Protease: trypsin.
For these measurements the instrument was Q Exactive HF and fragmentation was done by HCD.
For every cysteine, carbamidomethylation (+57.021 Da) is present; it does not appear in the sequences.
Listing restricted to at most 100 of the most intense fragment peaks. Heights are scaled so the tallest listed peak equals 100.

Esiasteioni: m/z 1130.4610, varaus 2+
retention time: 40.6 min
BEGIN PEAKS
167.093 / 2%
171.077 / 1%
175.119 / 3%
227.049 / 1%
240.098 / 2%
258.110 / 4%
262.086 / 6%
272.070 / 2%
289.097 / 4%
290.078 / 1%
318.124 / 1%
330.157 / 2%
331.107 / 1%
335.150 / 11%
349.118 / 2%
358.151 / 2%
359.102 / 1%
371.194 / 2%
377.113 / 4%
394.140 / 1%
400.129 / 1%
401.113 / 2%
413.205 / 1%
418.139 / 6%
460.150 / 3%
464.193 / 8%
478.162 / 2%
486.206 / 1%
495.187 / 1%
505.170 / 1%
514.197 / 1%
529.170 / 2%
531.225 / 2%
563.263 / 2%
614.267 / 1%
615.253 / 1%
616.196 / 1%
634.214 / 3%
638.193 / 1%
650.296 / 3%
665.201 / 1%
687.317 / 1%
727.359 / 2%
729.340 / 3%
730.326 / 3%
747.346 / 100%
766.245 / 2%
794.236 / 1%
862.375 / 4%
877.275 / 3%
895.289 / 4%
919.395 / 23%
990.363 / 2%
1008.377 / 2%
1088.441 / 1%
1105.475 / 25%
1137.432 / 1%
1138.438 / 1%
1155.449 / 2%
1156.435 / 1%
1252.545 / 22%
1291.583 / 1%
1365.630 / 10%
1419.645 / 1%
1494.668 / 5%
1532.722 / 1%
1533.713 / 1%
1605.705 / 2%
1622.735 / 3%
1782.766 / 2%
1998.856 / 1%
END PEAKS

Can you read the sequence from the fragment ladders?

The precursor, m/z 1130.4610 with charge state 2+, has neutral mass 2258.907 Da.

From a start of water plus a proton (19.018), the y ions read from the C-terminal end:
y1 175.119: +156.101 = R
y2 335.150: +160.031 = C(+57.02)
y3 464.193: +129.043 = E
y4 563.263: +99.070 = V
y5 650.296: +87.033 = S
y6 747.346: +97.050 = P
y7 862.375: +115.029 = D
y8 919.395: +57.020 = G
y9 1105.475: +186.080 = W
y10 1252.545: +147.070 = F
y11 1365.630: +113.085 = L/I
y12 1494.668: +129.038 = E
y13 1622.735: +128.067 = Q
y14 1782.766: +160.031 = C(+57.02)
Going from the last y ion to the whole peptide (MH+): 477.15 = an unassigned stretch

b-ion ladder, read starting at the N-terminus, from a single proton (1.007):
b2 262.086: +261.079 = a gap (could be C(+57.02) + T, or M(+15.99) + N, in either order)
b3 349.118: +87.032 = S
b4 478.162: +129.044 = E
b5 638.193: +160.031 = C(+57.02)
b6 766.245: +128.052 = Q
b7 895.289: +129.044 = E
b8 1008.377: +113.088 = L/I
b9 1155.449: +147.072 = F

From these steps alone: [261.079]SECQELFWGDPSVECR. L is written for L/I.

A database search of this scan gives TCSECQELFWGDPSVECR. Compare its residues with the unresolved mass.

Gap 261.079 -> TC(+57.02) (261.078)
Total: 2258.903 Da calculated, 2258.907 Da from the precursor.

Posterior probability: 99%
Matched peaks: 175.12 [y1] | 240.10 [int(QE-H2O)] | 258.11 [int(QE)] | 262.09 [b2] | 272.07 [int(EC-H2O)] | 289.10 [int(CQ)] | 290.08 [int(EC)] | 318.12 [y2-NH3] | 331.11 [b3-H2O] | 335.15 [y2] | 349.12 [b3] | 359.10 [int(CSE-H2O)] | 371.19 [int(QEL)] | 377.11 [int(CSE)] | 400.13 [int(ECQ-H2O)] | 413.21 [int(PSVE)] | 418.14 [int(ECQ)] | 460.15 [b4-H2O] | 464.19 [y3] | 478.16 [b4] | 505.17 [int(SECQ)] | 531.23 [int(CQEL)] | 563.26 [y4] | 638.19 [b5] | 650.30 [y5] | 729.34 [y6-H2O] | 730.33 [y6-NH3] | 747.35 [y6] | 766.25 [b6] | 862.38 [y7] | 877.28 [b7-H2O] | 895.29 [b7] | 919.40 [y8] | 990.36 [b8-H2O] | 1008.38 [b8] | 1088.44 [y9-NH3] | 1105.48 [y9] | 1137.43 [b9-H2O] | 1138.44 [b9-H2O isotope] | 1155.45 [b9] | 1252.55 [y10] | 1365.63 [y11] | 1494.67 [y12] | 1605.71 [y13-NH3] | 1622.74 [y13] | 1782.77 [y14]